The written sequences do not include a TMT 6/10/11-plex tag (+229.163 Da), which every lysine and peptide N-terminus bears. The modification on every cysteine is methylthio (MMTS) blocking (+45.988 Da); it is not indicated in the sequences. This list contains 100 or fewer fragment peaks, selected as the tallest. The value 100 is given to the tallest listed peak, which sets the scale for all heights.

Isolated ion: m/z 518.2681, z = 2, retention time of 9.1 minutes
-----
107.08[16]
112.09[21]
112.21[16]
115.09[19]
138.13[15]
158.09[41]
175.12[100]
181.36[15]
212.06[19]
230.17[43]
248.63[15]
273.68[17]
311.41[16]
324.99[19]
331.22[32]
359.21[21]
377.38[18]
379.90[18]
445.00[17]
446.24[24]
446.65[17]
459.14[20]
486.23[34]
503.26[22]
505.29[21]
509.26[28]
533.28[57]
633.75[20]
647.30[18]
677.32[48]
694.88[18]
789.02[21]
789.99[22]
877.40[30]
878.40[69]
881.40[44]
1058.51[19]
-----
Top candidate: ESSPSGSR
ID confidence: 0.85
Lower-ranked matches: none of these - 0.15
Formula: C38[13C]4H71N12[15N]O17
Monoisotopic mass: 1034.5195 Da
Share of listed intensity explained: 49%
Bonds covered: 4 of 7
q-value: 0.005
From protein: Coiled-coil-helix-coiled-coil-helix domain containing 3 (CHCHD3, A0A5F9CS83)
Location: 71-78
Precursor neutral mass: 1034.522 Da
Residues whose order the peaks leave open: P4-S7
Ion assignments: 175.12 (y1); 503.26 (y5); 677.32 (y7); 359.21 (b1); 446.24 (b2); 533.28 (b3); 158.09 (y1-17); 486.23 (y5-17); 331.22 (a1); 505.29 (a3); 509.26 (prec-18^2); 112.09 (immonium R-17); 230.17 (intact tag)

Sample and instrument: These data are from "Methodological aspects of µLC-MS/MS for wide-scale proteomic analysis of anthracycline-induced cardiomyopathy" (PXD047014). Organism(s): Oryctolagus cuniculus. Conditions of this sample: strain: New Zealand White; material: left ventricular myocardium; tmt channels: daunorubicin-treated and saline control, 3 animals each. Enzyme: trypsin. Instrument: Q Exactive; fragmentation: HCD.